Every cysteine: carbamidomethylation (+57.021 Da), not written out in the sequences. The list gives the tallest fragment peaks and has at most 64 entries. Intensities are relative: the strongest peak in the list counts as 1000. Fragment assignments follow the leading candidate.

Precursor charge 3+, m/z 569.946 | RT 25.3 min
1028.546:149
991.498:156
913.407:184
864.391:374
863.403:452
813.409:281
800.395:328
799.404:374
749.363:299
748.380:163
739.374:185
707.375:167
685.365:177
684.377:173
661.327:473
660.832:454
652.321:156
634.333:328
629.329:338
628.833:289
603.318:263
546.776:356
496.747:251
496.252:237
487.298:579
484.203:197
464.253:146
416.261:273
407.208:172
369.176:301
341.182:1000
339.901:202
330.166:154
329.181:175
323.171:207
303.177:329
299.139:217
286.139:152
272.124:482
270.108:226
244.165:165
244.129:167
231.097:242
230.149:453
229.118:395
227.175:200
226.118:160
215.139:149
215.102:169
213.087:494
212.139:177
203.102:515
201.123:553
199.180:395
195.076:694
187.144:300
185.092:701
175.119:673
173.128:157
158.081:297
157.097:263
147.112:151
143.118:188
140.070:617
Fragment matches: no ion series assigned
ID: none found
Neutral mass: 1706.816 Da

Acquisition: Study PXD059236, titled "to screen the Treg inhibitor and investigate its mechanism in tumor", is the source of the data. The biological material was derived from Homo sapiens. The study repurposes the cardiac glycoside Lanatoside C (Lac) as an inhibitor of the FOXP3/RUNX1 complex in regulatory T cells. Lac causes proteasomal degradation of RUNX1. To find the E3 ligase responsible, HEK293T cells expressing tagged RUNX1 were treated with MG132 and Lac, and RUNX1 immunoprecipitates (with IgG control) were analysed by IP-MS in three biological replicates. Sample details: strain: HEK293T expressing RUNX1-Clu-Myc; genotype: overexpression of RUNX1-Clu-Myc; treatment: MG132 then Lanatoside C; dose: MG132 5 µM; time: MG132 1 h, then Lanatoside C 6 h. The proteins underwent trypsin digestion. Mass spectrometer Orbitrap Fusion Lumos, fragmentation HCD.